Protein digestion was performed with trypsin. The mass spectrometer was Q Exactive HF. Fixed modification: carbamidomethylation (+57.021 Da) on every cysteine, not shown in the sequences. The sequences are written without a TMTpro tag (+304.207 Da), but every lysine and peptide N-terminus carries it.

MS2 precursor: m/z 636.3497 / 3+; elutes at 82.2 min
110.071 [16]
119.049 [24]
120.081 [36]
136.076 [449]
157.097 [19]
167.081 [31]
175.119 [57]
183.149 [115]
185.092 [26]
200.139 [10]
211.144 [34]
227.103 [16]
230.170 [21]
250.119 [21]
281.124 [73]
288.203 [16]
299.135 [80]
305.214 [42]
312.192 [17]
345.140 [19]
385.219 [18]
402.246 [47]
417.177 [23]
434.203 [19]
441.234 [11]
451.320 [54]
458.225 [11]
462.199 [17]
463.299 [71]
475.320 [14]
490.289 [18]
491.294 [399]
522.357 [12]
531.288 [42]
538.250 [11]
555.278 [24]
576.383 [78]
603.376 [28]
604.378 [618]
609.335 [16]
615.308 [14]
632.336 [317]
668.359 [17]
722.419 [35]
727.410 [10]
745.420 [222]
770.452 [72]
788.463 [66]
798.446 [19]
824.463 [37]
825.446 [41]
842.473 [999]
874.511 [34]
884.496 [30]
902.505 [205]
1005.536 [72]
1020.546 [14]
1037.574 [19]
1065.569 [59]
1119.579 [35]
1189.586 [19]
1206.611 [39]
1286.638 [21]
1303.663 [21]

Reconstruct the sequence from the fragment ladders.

The precursor at m/z 636.3497, charge 3+, has a neutral mass of 1906.027 Da.

y ladder as read from the C-terminus, with water plus a proton (19.018) as the base:
y1 175.119: +156.101 = R
y2 288.203: +113.084 = L/I
y3 402.246: +114.043 = N
y4 531.288: +129.042 = E
y5 632.336: +101.048 = T
y6 745.420: +113.084 = L/I
y7 842.473: +97.053 = P
y8 1005.536: +163.063 = Y
y9 1119.579: +114.043 = N
y10 1206.611: +87.032 = S
y11 1303.663: +97.052 = P
Beyond the last y ion, up to the whole peptide (MH+): 603.37 = perhaps L/I + W, after taking off the terminal +304.21 (order unknown)

b ions read from the N-terminal end; the starting point is a proton (1.007):
b1 491.294: +490.287 = W with the terminal +304.21
b2 604.378: +113.084 = L/I
b4 788.463: +184.085 = perhaps P + S (order unknown)
b5 902.505: +114.042 = N
b6 1065.569: +163.064 = Y

Matched peptide: WIPSNYPITENIR. Calculated mass: 1906.027 Da. Caveat: nothing in these steps tells L from I.

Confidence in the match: 0.99
Annotated peaks: y7 at 842.473; b2 at 604.378; immonium Y at 136.076; b1 at 491.294; y5 at 632.336; y6 at 745.420; b5 at 902.505; internal IP-28 at 183.149; internal PSN at 299.135; a2 at 576.383; internal PSN-18 at 281.124; b4-18 at 770.452; y8 at 1005.536; a1 at 463.299; b4 at 788.463; b6 at 1065.569; y1 at 175.119; y3 at 402.246; y4 at 531.288; tag ion at 305.214; y7-17 at 825.446; y10 at 1206.611; y7-18 at 824.463; y9 at 1119.579; a5 at 874.511; internal IP at 211.144; internal PS-18 at 167.081; b5-18 at 884.496; internal PS at 185.092; internal PITEN at 555.278; y11-17 at 1286.638; y11 at 1303.663; internal PS-28 at 157.097; internal TEN at 345.140; y10-17 at 1189.586; a6 at 1037.574; y3-17 at 385.219; internal PSNY at 462.199; internal PITENI at 668.359; internal PIT at 312.192; y2 at 288.203; y5-17 at 615.308; internal ITEN at 458.225; internal PITE at 441.234; y6-18 at 727.410